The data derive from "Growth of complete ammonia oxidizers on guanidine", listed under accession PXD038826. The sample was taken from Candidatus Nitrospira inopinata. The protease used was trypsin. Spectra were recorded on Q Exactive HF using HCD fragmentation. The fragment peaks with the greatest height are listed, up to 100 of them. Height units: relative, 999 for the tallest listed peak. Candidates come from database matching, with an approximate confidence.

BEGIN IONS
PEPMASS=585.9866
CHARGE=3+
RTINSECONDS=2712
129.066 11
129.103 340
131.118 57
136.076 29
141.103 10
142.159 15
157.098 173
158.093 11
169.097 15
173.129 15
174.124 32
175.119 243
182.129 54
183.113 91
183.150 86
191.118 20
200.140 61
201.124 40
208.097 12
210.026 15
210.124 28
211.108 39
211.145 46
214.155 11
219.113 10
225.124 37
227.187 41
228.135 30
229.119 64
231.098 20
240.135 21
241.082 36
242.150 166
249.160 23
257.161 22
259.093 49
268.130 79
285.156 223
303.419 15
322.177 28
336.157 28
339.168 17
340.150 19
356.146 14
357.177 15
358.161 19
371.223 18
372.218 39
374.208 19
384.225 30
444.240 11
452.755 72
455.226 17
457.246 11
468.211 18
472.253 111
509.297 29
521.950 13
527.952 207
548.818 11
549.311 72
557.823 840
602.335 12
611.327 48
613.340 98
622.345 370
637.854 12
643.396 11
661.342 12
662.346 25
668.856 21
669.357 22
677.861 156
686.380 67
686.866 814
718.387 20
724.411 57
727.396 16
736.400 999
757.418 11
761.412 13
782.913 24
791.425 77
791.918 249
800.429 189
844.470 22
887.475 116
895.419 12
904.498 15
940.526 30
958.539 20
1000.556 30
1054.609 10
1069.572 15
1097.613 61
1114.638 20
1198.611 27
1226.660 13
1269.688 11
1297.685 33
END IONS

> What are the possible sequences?
(carb)-IQVEEPIYIRPAER
Reliability: fairly confident, 85%

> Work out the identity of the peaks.
  129.103 a1
  136.076 Imm-Y
  141.103 PA-CO internal
  157.098 b1
  158.093 y1-NH3
  169.097 PA internal
  175.119 y1
  183.150 PI-CO internal
  200.140 QV-CO internal
  201.124 VE-CO internal
  211.108 VE-H2O internal
  211.145 PI internal
  228.135 QV internal
  229.119 VE internal
  231.098 EE-CO internal
  241.082 EE-H2O internal
  257.161 a2
  259.093 EE internal
  268.130 b2-NH3
  285.156 b2
  339.168 QVE-H2O internal
  340.150 VEE-H2O internal
  356.146 EEP internal
  357.177 QVE internal
  358.161 VEE internal
  371.223 y6^2
  374.208 PIY internal
  384.225 b3
  444.240 y7-NH3^2
  452.755 y7^2
  455.226 y4-NH3
  472.253 y4
  509.297 y8^2
  548.818 y9-H2O^2
  549.311 y9-NH3^2
  557.823 y9^2
  611.327 y5-NH3
  613.340 y10-H2O^2
  622.345 y10^2
  643.396 PIYIR internal
  677.861 y11-H2O^2
  686.866 y11^2
  718.387 b12-NH3^2
  724.411 y6-NH3
  727.396 y12-H2O^2
  736.400 y12^2
  782.913 b13-NH3^2
  791.425 b13^2
  791.918 y13-NH3^2
  800.429 y13^2
  887.475 y7-NH3
  904.498 y7
  1000.556 y8-NH3
  1097.613 y9-NH3
  1114.638 y9
  1226.660 y10-NH3